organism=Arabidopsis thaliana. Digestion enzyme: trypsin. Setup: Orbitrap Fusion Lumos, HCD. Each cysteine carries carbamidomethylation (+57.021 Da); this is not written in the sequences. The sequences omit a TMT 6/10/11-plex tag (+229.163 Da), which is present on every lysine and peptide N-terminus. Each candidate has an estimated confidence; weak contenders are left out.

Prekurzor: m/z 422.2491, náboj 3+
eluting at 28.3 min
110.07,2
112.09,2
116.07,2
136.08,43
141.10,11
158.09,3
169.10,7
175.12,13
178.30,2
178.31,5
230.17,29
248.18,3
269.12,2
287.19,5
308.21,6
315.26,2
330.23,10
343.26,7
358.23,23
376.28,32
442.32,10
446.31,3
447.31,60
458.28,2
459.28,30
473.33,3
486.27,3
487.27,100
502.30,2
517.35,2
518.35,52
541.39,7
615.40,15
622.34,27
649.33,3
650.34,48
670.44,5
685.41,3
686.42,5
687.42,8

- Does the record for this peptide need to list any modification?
  No modifications to list.

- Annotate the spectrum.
  y(1) +K (376.28), y(2) +A (447.31), y(3) +A (518.35), y(4) +P (615.40), y(4) 2+ (308.21), b(1) +G (287.19), b(2) +A (358.23), b(3) +E (487.27), b(4) +Y (650.34), a(2) (330.23), a(3) (459.28), a(4) (622.34), internal PA-CO (141.10), internal PA (169.10), imm. Y (136.08), whole tag (230.17)

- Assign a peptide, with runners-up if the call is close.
  * GAEYPAAK (very high, 99%)